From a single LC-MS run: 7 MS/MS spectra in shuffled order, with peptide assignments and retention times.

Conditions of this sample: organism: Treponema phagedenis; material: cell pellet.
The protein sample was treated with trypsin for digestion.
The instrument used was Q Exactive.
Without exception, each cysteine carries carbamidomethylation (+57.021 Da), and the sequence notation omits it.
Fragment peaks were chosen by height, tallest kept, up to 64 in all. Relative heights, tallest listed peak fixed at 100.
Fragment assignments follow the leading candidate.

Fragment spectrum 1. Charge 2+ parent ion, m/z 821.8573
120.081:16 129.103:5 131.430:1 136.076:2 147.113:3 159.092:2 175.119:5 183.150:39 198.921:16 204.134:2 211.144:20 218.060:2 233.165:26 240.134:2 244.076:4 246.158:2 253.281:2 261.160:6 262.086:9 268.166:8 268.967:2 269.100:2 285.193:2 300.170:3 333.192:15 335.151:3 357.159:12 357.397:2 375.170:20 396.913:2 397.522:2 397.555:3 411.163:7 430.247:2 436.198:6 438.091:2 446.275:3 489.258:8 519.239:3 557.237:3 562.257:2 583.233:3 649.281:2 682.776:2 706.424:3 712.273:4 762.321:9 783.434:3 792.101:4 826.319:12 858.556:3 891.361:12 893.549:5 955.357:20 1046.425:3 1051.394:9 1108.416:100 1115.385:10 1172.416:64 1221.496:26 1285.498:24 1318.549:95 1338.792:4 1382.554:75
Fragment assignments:
ion	m/z
y9-CH4SO	1108.416
y11-CH4SO	1318.549
y11	1382.554
y9	1172.416
y10-CH4SO	1221.496
a2	233.165
y10	1285.498
y7	955.357
immonium F	120.081
y7-CH4SO	891.361
y6	826.319
y8	1115.385
y8-CH4SO	1051.394
y6-CH4SO	762.321
PLG internal	268.166
y3	436.198
b2	261.160
y1	175.119
y5	712.273
y4	583.233
y2	335.151
y4-CH4SO	519.239
PLGCE internal	557.237
y11-H2O(2+)	682.776
Interpretation: FIPLGCENEM[Oxidation]TCR
Confidence in the match: 0.99
Recorded at 41.8 min

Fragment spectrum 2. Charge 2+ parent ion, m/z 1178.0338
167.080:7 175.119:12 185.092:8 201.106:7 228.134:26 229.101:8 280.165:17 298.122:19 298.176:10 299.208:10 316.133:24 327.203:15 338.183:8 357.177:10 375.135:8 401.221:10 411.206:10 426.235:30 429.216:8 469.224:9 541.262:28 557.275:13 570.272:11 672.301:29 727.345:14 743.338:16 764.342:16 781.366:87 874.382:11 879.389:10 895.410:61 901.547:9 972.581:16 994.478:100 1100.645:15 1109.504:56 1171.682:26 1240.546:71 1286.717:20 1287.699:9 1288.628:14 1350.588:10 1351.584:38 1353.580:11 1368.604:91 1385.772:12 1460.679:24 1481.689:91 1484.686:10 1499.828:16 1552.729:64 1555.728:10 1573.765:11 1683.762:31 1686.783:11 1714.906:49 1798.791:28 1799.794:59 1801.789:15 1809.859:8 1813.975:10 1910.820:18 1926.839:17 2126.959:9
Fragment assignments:
ion	m/z
y8	994.478
y11	1368.604
y12	1481.689
y6	781.366
y10	1240.546
y13	1552.729
y7	895.410
y15+i	1799.794
y9	1109.504
y11-NH3	1351.584
y14	1683.762
PSLQ internal	426.235
b6	672.301
y15	1798.791
PSLQD internal	541.262
b3	316.133
b3-H2O	298.122
PSL-H2O internal	280.165
y16	1926.839
y6-NH3	764.342
b5	557.275
y1	175.119
y4	570.272
b8	874.382
PSL internal	298.176
b4-H2O	411.206
a4	401.221
y11-H2O	1350.588
LQD internal	357.177
y18	2126.959
y3	469.224
b4	429.216
y2	338.183
PS internal	185.092
QDM internal	375.135
b2	229.101
PS-H2O internal	167.080
a2	201.106
Interpretation: MPSLQDMALQMDVNPNTMYR
Confidence in the match: 0.99
Recorded at 72.3 min

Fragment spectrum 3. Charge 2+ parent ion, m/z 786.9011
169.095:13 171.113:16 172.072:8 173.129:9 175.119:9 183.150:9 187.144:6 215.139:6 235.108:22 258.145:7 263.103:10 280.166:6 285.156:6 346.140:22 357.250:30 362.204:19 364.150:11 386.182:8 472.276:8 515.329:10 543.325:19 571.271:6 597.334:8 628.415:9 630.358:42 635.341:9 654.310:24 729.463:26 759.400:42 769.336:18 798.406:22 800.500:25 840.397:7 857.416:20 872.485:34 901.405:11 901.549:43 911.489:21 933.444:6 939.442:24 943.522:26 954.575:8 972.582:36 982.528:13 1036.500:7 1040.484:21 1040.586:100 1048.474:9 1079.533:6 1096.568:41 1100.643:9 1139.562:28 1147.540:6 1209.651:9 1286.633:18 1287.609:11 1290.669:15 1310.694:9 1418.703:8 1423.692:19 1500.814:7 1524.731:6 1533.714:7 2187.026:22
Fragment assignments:
ion	m/z
y9	1096.568
y3	357.250
y6	798.406
b3-H2O	346.140
a2	235.108
y7	911.489
y8	982.528
b3	364.150
b2	263.103
y11	1310.694
y5	635.341
y10	1209.651
y4	472.276
y9-NH3	1079.533
Interpretation: DFTINALYYDPIK
Confidence in the match: 0.90
Next best: DFTLNALYYDPIK, 0.05
Likely interfering peptide: GIDGTELFTHFVTGIDYESQK (3+), giving b2 171.113, y3 362.204, y5 654.310, y6 769.336, y8 939.442, y9 1040.484, y10 1139.562, y11 1286.633, b13 1418.703, y12 1423.692, y13 1524.731, y19 2187.026
Recorded at 73.0 min

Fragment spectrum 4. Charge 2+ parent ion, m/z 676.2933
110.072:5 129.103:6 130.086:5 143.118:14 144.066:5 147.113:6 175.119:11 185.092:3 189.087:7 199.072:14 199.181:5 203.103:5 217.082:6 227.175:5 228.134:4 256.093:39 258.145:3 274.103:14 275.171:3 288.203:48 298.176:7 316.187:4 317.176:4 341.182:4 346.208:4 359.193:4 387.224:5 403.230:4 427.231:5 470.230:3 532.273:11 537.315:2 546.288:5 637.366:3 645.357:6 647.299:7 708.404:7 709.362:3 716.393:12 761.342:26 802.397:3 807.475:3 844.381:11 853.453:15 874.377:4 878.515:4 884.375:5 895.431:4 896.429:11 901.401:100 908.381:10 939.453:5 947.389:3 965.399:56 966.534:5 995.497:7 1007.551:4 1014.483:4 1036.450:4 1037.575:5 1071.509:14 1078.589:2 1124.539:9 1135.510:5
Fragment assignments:
ion	m/z
y8-CH4SO	901.401
y8	965.399
y2	288.203
b3-H2O	256.093
y6	761.342
y10-CH4SO	1071.509
b2-H2O	199.072
b3	274.103
y7-CH4SO	844.381
y4	532.273
y1	175.119
y7	908.381
y5	647.299
a2	189.087
b2	217.082
y10	1135.510
GIG internal	228.134
y3	403.230
y9-CH4SO	1014.483
y8-H2O	947.389
Interpretation: DTGIGM[Oxidation]NDEDIR
Confidence in the match: 0.99
Likely interfering peptide: TTLALHAVAEAQK (2+), giving y1 147.113, b2 203.103, y2 275.171, b3 316.187, y3 346.208, b4 387.224, y5 546.288, b6 637.366, y6 645.357, b7 708.404, y7 716.393, b8 807.475, y8 853.453, b9 878.515, y9 966.534, b10 1007.551, y10 1037.575, b11 1078.589
Recorded at 32.8 min

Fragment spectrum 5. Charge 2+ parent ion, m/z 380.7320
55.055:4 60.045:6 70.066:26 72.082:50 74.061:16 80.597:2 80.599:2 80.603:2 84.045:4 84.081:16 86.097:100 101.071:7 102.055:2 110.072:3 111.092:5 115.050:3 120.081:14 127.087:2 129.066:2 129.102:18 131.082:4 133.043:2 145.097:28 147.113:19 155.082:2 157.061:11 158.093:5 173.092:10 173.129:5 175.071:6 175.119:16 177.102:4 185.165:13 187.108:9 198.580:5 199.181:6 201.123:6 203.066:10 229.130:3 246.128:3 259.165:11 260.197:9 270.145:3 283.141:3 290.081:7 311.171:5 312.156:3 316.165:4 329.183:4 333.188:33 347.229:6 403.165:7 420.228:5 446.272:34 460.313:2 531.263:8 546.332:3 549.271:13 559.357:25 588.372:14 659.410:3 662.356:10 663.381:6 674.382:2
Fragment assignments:
ion	m/z
immonium L/I	86.097
a2	145.097
y1	147.113
y1-H2O	129.102
a1	74.061
immonium K-NH3	84.081
y6	588.372
b2	173.092
y2	260.197
immonium S	60.045
y3	347.229
GAIS internal	329.183
b4-H2O	283.141
y7	659.410
b2-H2O	155.082
y4	460.313
Interpretation: TAGAISLK
Confidence in the match: 0.99
Recorded at 27.5 min

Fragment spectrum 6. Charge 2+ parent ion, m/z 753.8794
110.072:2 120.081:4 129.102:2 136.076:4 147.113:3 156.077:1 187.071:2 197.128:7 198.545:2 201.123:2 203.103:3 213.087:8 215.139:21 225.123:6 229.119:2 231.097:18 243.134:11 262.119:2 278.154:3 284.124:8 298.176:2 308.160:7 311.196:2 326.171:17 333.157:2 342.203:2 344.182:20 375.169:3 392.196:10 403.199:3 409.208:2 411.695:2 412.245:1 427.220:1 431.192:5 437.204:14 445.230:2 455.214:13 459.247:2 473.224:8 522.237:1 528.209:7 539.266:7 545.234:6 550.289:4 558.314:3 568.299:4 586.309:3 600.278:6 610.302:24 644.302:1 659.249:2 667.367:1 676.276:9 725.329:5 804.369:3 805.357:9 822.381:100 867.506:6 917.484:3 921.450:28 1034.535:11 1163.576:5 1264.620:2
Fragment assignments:
ion	m/z
y7	822.381
y8	921.450
y5	610.302
a2	215.139
b3	344.182
TE internal	231.097
b3-H2O	326.171
b4-H2O	455.214
b2	243.134
y9	1034.535
y3	392.196
y7-NH3	805.357
PDAFNM internal	676.276
PDA internal	284.124
b4	473.224
PD internal	213.087
VP internal	197.128
y4	539.266
PDAFN internal	545.234
b2-H2O	225.123
PDAF internal	431.192
y10	1163.576
y6	725.329
immonium F	120.081
b5-H2O	568.299
y3-NH3	375.169
y1	147.113
TE-CO internal	203.103
y2	278.154
b5	586.309
a5	558.314
y7-H2O	804.369
y1-H2O	129.102
y11	1264.620
AFN internal	333.157
FN internal	262.119
DA internal	187.071
a4	445.230
ELV internal	342.203
y7(2+)	411.695
y4-NH3	522.237
b6-H2O	667.367
Interpretation: ELTELVPDAFNMK
Confidence in the match: 0.99
Recorded at 65.2 min

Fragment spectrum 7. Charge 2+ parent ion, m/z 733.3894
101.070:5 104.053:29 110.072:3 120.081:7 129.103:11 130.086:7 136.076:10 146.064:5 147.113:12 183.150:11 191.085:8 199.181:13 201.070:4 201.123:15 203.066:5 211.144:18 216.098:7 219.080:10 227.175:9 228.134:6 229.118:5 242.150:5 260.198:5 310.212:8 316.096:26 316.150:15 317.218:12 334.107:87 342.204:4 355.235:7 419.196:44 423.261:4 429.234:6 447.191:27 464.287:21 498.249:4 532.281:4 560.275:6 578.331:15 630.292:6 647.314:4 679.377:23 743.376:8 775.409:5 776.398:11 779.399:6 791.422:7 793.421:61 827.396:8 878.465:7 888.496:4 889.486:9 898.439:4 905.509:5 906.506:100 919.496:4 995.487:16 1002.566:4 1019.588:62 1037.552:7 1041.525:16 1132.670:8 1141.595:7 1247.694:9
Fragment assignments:
ion	m/z
y8	906.506
b3	334.107
y9	1019.588
y7	793.421
a4	419.196
immonium M	104.053
b4	447.191
b3-H2O	316.096
y6	679.377
y4	464.287
SDI internal	316.150
DI-CO internal	201.123
y5	578.331
II-CO internal	199.181
y1	147.113
y3	317.218
y1-H2O	129.103
y7-NH3	776.398
b2	219.080
y8-NH3	889.486
II internal	227.175
y11	1247.694
y10	1132.670
a2	191.085
immonium F	120.081
NT internal	216.098
y1-NH3	130.086
b5	560.275
IN internal	228.134
SDII internal	429.234
DI internal	229.118
y7-H2O	775.409
y2	260.198
SD internal	203.066
DII internal	342.204
b2-H2O	201.070
y9-NH3	1002.566
a5	532.281
y8-H2O	888.496
Interpretation: MSDIIINTNFGIK
Confidence in the match: 0.99
Recorded at 61.1 min